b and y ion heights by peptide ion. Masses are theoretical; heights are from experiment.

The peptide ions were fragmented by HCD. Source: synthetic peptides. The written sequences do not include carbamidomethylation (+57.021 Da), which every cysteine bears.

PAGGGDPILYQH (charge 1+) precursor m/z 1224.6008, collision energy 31
m=156.077 h=260 y1
m=284.135 h=110 y2
m=340.162 h=100 b5
m=447.199 h=330 y3
m=455.188 h=410 b6
m=552.241 h=110 b7
m=560.283 h=440 y4
m=665.325 h=770 b8
m=770.420 h=350 y6
m=778.409 h=830 b9
m=941.473 h=1000 b10
m=1069.531 h=240 b11

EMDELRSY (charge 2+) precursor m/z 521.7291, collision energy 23
m=182.081 h=330 y1
m=261.090 h=150 b2
m=269.113 h=440 y2
m=376.117 h=20 b3
m=391.688 h=210 y6++
m=425.214 h=810 y3
m=457.208 h=60 y7++
m=505.160 h=30 b4
m=538.298 h=800 y4
m=667.341 h=310 y5
m=774.345 h=70 b6
m=782.368 h=1000 y6
m=913.408 h=40 y7

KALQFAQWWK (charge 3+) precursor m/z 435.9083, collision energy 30
m=147.113 h=468 y1
m=200.139 h=106 b2
m=221.145 h=160 b4++
m=313.223 h=277 b3
m=333.192 h=968 y2
m=441.282 h=904 b4
m=519.271 h=798 y3
m=588.350 h=1000 b5
m=647.330 h=787 y4
m=659.388 h=266 b6
m=718.367 h=575 y5
m=865.436 h=170 y6

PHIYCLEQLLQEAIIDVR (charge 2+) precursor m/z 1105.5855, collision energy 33
m=175.119 h=110 y1
m=235.119 h=1000 b2
m=274.187 h=680 y2
m=348.203 h=180 b3
m=389.214 h=60 y3
m=502.298 h=40 y4
m=511.266 h=40 b4
m=615.382 h=20 y5
m=671.297 h=40 b5
m=686.420 h=60 y6
m=784.381 h=30 b6
m=815.462 h=30 y7
m=913.424 h=20 b7
m=943.521 h=60 y8
m=1041.482 h=30 b8
m=1056.605 h=60 y9
m=1154.566 h=20 b9
m=1169.689 h=30 y10
m=1297.747 h=30 y11
m=1426.790 h=20 y12

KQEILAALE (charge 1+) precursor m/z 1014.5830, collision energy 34
m=148.060 h=30 y1
m=257.161 h=320 b2
m=261.145 h=90 y2
m=332.182 h=30 y3
m=386.203 h=500 b3
m=403.219 h=60 y4
m=499.287 h=870 b4
m=516.303 h=40 y5
m=612.372 h=640 b5
m=629.387 h=30 y6
m=683.409 h=710 b6
m=754.446 h=1000 b7
m=867.530 h=470 b8

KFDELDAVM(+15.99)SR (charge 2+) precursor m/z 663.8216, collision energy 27
m=175.119 h=65 y1
m=262.151 h=78 y2
m=276.171 h=299 b2
m=391.198 h=338 b3
m=409.186 h=130 y3
m=410.198 h=13 b7++
m=508.255 h=143 y4
m=520.240 h=143 b4
m=579.292 h=584 y5
m=599.774 h=39 y10++
m=633.324 h=221 b5
m=694.319 h=701 y6
m=748.351 h=273 b6
m=807.403 h=442 y7
m=819.388 h=91 b7
m=918.457 h=143 b8
m=936.445 h=429 y8
m=1051.472 h=1000 y9
m=1065.492 h=26 b9
m=1152.524 h=13 b10
m=1198.541 h=909 y10

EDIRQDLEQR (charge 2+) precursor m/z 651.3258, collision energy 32
m=175.119 h=70 y1
m=245.077 h=20 b2
m=303.178 h=100 y2
m=432.220 h=10 y3
m=514.262 h=20 b4
m=529.291 h=1000 y8++
m=545.304 h=100 y4
m=586.805 h=30 y9++
m=642.321 h=120 b5
m=660.331 h=30 y5
m=757.348 h=70 b6
m=788.390 h=40 y6
m=870.432 h=20 b7
m=999.474 h=50 b8
m=1127.533 h=20 b9

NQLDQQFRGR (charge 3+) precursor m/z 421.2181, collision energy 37
m=175.119 h=610 y1
m=194.624 h=80 y3++
m=232.140 h=290 y2
m=243.109 h=160 b2
m=268.159 h=140 y4++
m=332.188 h=150 y5++
m=356.193 h=40 b3
m=396.217 h=910 y6++
m=453.731 h=1000 y7++
m=510.273 h=350 y8++
m=515.757 h=70 b8++
m=574.302 h=50 y9++
m=663.369 h=30 y5

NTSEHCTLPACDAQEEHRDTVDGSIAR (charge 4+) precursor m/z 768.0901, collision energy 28
m=175.119 h=136 y1
m=216.098 h=91 b2
m=415.659 h=34 b7++
m=472.201 h=91 b8++
m=503.294 h=330 y5
m=520.727 h=34 b9++
m=545.286 h=91 y10++
m=561.940 h=91 y15+++
m=613.815 h=182 y11++
m=618.321 h=148 y6
m=653.626 h=148 y17+++
m=678.337 h=114 y12++
m=709.656 h=1000 y19+++
m=717.389 h=80 y7
m=742.858 h=239 y13++
m=747.350 h=57 y20+++
m=784.990 h=125 b20+++
m=806.887 h=250 y14++
m=818.437 h=68 y8
m=830.310 h=136 b7
m=834.376 h=68 y22+++
m=842.406 h=284 y15++
m=856.356 h=114 b22+++
m=880.063 h=193 y23+++
m=899.919 h=330 y16++
m=943.394 h=602 b8
m=952.087 h=68 y25+++
m=979.935 h=386 y17++
m=1015.453 h=261 y18++
m=1063.980 h=761 y19++
m=1111.484 h=80 b10
m=1251.061 h=45 y22++